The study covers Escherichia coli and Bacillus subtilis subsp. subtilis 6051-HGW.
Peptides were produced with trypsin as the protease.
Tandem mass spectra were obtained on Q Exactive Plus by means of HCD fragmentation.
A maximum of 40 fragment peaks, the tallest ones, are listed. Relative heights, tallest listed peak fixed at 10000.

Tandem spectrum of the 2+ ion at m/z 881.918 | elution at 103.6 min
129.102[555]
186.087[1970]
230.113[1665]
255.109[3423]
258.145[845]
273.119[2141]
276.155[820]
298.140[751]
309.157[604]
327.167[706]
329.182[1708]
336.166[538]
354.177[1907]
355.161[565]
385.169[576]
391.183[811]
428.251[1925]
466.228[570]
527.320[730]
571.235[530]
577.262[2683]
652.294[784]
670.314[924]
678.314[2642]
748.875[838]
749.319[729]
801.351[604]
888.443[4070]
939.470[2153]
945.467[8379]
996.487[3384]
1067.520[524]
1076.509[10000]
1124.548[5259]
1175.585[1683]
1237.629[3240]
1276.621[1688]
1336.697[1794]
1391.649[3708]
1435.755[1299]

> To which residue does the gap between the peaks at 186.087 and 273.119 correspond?
The residue matching the gap of 87.032 is serine (S), residue mass 87.032.

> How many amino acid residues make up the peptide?
Length: 16 residues.

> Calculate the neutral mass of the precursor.
Neutral mass = 2 × (m/z − 1.00728) = 1761.821 Da.

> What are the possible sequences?
ANSVDTVMGPLTWDEK, high, 99%

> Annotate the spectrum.
276.16 (y2), 391.18 (y3), 577.26 (y4), 678.31 (y5), 888.44 (y7), 945.47 (y8), 1076.51 (y9), 1175.59 (y10), 1276.62 (y11), 1391.65 (y12), 186.09 (b2), 273.12 (b3), 129.10 (y1-H2O), 258.15 (y2-H2O), 255.11 (b3-H2O), 354.18 (b4-H2O), 355.16 (b4-NH3), 571.24 (b6-NH3), 801.35 (b8-NH3), 1067.52 (b11-H2O)
Apparently also in the isolation window: TQVVVLGAGPAGYSAAFR, charge 2, m/z 882.47; its peaks: 230.11 (b2), 329.18 (b3), 428.25 (b4), 527.32 (b5), 939.47 (y9), 996.49 (y10), 1124.55 (y12), 1237.63 (y13), 1336.70 (y14)